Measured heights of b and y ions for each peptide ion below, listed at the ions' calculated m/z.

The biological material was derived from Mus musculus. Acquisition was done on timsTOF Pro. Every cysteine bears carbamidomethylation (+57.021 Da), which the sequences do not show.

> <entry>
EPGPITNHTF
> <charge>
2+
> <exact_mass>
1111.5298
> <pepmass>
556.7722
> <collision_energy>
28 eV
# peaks
(404.193, 310) y3,
(518.236, 602) y4,
(595.309, 195) b6,
(619.283, 999) y5,
(709.352, 98) b7,
(732.367, 364) y6,
(829.420, 201) y7,
(846.410, 500) b8,
(886.442, 326) y8,
(947.458, 114) b9,
(983.495, 49) y9

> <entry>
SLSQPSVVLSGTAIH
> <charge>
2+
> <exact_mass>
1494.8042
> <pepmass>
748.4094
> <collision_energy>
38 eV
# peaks
(340.198, 859) y3,
(416.214, 900) b4,
(441.246, 394) y4,
(498.267, 844) y5,
(585.299, 999) y6,
(600.299, 971) b6,
(698.383, 999) y7,
(699.367, 253) b7,
(797.452, 774) y8,
(798.436, 689) b8,
(896.520, 703) y9,
(983.552, 492) y10,
(1080.605, 915) y11

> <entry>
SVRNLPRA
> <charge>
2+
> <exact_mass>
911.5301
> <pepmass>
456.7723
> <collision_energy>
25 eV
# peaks
(343.209, 437) y3,
(456.293, 640) y4,
(457.252, 500) b4,
(570.336, 484) y5,
(667.389, 453) b6,
(726.437, 999) y6

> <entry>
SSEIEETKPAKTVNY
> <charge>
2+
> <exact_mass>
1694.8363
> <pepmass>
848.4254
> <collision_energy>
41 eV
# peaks
(296.124, 561) y2,
(304.114, 763) b3,
(417.198, 786) b4,
(496.240, 674) y4,
(624.335, 808) y5,
(675.283, 505) b6,
(776.331, 595) b7,
(792.425, 999) y7,
(904.426, 819) b8,
(920.520, 415) y8,
(1072.516, 842) b10

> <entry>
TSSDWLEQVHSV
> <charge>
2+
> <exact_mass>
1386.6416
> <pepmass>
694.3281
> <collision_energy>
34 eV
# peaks
(342.177, 816) y3,
(391.146, 689) b4,
(441.246, 577) y4,
(569.304, 633) y5,
(577.225, 577) b5,
(698.347, 915) y6,
(811.431, 999) y7,
(997.510, 732) y8,
(1046.479, 929) b9